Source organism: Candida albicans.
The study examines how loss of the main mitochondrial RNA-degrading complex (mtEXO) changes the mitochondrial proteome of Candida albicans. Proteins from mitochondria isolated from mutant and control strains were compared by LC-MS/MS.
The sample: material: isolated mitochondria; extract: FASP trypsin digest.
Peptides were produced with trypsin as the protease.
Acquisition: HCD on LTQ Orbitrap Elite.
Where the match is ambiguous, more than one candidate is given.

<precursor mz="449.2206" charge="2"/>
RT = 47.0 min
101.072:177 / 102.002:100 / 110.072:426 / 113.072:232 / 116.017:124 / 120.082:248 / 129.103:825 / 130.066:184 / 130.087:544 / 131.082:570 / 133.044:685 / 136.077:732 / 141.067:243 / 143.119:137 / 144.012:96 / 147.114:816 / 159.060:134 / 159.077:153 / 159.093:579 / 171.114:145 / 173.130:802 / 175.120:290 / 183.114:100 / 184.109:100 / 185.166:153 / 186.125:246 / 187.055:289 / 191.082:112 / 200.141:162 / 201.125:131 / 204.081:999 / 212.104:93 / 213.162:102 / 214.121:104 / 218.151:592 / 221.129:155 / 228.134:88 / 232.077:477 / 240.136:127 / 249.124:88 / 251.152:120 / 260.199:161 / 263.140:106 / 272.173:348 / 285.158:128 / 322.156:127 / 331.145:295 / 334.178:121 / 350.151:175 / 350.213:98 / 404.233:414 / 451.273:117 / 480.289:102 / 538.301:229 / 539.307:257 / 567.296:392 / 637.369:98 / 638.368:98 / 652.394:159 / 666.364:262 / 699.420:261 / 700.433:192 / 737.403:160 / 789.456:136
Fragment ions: 147.114 (y1), 218.151 (y2), 404.233 (y3), 567.296 (y4), 666.364 (y5), 737.403 (y6), 232.077 (b2), 331.145 (b3), 129.103 (y1-H2O), 130.087 (y1-NH3), 200.141 (y2-H2O), 201.125 (y2-NH3), 133.044 (a1), 204.081 (a2), 143.119 (int. AV-CO), 171.114 (int. AV), 263.140 (int. VY), 322.156 (int. YW-CO), 334.178 (int. AVY), 350.151 (int. YW), 136.077 (immonium Y), 159.093 (immonium W)
Peptide: C[Carbamidomethyl]AVYWAK, near certain
Mods: carbamidomethylation on C1
Chemical formula: C42H60N10O10S
Precursor mass error: +5.8 ppm
Explained intensity: 52%
Bond coverage: 6 of 6
Residues the ladder does not order: none